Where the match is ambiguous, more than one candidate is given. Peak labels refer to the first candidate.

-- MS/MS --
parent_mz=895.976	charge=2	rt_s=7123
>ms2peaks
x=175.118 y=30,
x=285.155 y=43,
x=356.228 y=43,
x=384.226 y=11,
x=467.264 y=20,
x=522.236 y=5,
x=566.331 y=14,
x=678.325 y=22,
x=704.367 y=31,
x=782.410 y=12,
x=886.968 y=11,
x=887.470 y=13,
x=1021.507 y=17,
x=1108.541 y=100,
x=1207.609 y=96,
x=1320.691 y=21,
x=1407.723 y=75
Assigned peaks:
175.118 y(1) +R
522.236 y(4) +MTD
678.325 y(6) +GV
1021.507 y(9) +TNK
1108.541 y(10) +S
1207.609 y(11) +V
1320.691 y(12) +I
1407.723 y(13) +S
704.367 y(13)^2+
782.410 y(15)^2+ +GV
285.155 b(4)
384.226 b(5) +V
566.331 b(7)-H2O
356.228 a(5)
886.968 precursor-H2O^2+
887.470 precursor-H2O^2+ isotope
Potential peptides:
1. GGLGVSIVSTNKGVMTDR 99%
Modifications: none
Elemental formula: C74H131N23O26S
Matched intensity: 96%
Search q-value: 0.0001
Protein: Small ribosomal subunit protein uS8 (rpsH, Q88QM1)
Protein positions: 97-114
Protein's organism: Pseudomonas putida
Observed mass: 1789.937 Da
Residues whose order the peaks leave open: G1-L3, T10-K12, G13-V14, M15-D17

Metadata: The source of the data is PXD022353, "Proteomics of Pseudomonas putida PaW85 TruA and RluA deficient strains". In terms of species, the sample is from Pseudomonas putida KT2440. Recorded for this sample: strain: PaW85 (KT2440 isogenic); material: whole cells; genotype: rluA deletion; medium: M9 glucose + casamino acids; time: mid-log phase. The protease used was trypsin. Instrument = LTQ Orbitrap XL.